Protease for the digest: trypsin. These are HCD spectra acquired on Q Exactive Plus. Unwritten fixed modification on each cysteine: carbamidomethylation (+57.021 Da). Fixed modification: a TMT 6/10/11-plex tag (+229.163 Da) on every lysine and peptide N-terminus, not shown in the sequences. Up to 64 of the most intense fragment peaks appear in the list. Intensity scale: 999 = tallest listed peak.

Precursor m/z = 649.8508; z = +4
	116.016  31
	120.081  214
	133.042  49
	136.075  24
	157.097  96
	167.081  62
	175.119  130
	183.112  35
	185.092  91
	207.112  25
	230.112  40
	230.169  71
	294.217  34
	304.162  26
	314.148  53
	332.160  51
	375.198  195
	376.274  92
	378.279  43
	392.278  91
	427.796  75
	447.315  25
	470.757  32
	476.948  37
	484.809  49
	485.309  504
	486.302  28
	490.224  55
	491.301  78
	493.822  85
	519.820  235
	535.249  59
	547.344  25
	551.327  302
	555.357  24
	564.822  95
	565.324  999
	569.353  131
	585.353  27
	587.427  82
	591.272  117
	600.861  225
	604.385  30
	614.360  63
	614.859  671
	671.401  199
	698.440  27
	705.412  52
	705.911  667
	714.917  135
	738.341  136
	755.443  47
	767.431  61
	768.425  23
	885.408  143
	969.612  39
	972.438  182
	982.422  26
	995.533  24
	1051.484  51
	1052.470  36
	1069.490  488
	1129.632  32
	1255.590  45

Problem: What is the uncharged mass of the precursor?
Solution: Take the m/z, subtract 1.00728, multiply what remains by 4, and you get 2595.374 Da.

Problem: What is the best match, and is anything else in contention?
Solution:
1. KPVADCVISVPSFFTDAER [high, 99%]

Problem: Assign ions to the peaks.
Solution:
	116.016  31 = unassigned
	120.081  214 = F immonium
	133.042  49 = C(cam) immonium
	136.075  24 = unassigned
	157.097  96 = int PS-CO
	167.081  62 = int PS-H2O
	175.119  130 = y1+
	183.112  35 = unassigned
	185.092  91 = int PS
	207.112  25 = unassigned
	230.112  40 = unassigned
	230.169  71 = cleaved tag
	294.217  34 = b1++
	304.162  26 = y2+
	314.148  53 = int PSF-H2O
	332.160  51 = int PSF
	375.198  195 = y3+
	376.274  92 = unassigned
	378.279  43 = unassigned
	392.278  91 = b3++
	427.796  75 = b4++
	447.315  25 = unassigned
	470.757  32 = unassigned
	476.948  37 = unassigned
	484.809  49 = unassigned
	485.309  504 = b5++
	486.302  28 = unassigned
	490.224  55 = y4+
	491.301  78 = unassigned
	493.822  85 = unassigned
	519.820  235 = unassigned
	535.249  59 = y9++
	547.344  25 = unassigned
	551.327  302 = unassigned
	555.357  24 = unassigned
	564.822  95 = unassigned
	565.324  999 = b6++
	569.353  131 = unassigned
	585.353  27 = unassigned
	587.427  82 = b1+
	591.272  117 = y5+
	600.861  225 = unassigned
	604.385  30 = unassigned
	614.360  63 = unassigned
	614.859  671 = b7++
	671.401  199 = b8++
	698.440  27 = unassigned
	705.412  52 = unassigned
	705.911  667 = b9-H2O++
	714.917  135 = b9++
	738.341  136 = y6+
	755.443  47 = b10-H2O++
	767.431  61 = unassigned
	768.425  23 = unassigned
	885.408  143 = y7+
	969.612  39 = b5+
	972.438  182 = y8+
	982.422  26 = unassigned
	995.533  24 = unassigned
	1051.484  51 = y9-H2O+
	1052.470  36 = y9-NH3+
	1069.490  488 = y9+
	1129.632  32 = b6+
	1255.590  45 = y11+

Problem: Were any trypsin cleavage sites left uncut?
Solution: There are none.